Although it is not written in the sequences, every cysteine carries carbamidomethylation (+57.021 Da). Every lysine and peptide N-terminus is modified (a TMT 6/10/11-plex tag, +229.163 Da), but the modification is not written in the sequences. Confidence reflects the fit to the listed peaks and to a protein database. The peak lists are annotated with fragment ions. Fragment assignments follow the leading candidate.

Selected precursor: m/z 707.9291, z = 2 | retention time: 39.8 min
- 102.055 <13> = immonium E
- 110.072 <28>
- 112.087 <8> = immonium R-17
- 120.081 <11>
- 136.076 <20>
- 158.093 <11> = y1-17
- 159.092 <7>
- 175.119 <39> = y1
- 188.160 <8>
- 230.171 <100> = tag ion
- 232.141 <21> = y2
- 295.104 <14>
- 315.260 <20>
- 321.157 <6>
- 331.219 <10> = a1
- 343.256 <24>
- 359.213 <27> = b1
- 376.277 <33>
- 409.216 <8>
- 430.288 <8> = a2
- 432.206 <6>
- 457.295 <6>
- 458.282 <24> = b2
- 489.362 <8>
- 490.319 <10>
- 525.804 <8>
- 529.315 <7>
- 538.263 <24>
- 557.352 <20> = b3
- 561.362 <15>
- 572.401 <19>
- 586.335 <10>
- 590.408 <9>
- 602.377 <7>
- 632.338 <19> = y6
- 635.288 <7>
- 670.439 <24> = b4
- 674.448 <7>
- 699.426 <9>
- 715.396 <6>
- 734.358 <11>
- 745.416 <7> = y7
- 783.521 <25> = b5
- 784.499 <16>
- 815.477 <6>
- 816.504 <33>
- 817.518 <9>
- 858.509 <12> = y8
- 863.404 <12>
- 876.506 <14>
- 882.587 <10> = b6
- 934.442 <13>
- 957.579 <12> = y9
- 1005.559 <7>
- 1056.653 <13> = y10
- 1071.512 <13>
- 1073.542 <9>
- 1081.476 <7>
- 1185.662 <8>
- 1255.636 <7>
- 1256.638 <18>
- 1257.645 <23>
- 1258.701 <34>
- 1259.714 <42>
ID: EVVLLVATEGR, 0.99
Molecular formula: C60[13C]4H112N15[15N]O19
Error: +3.0 ppm
Cleavages seen: 8 of 10
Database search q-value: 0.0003
Neutral mass: 1413.844 Da
Order not shown by the fragments: A7-E9

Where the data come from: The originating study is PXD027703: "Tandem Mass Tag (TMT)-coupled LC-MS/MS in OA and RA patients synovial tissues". Origin (species): Homo sapiens. Sample conditions: run type: fraction series; material: synovial tissue; mixed groups: rheumatoid arthritis pools and osteoarthritis pools; extract: high pH reversed-phase peptide fraction. Digestion was done with trypsin. Fragment spectra were generated by HCD and measured on Q Exactive.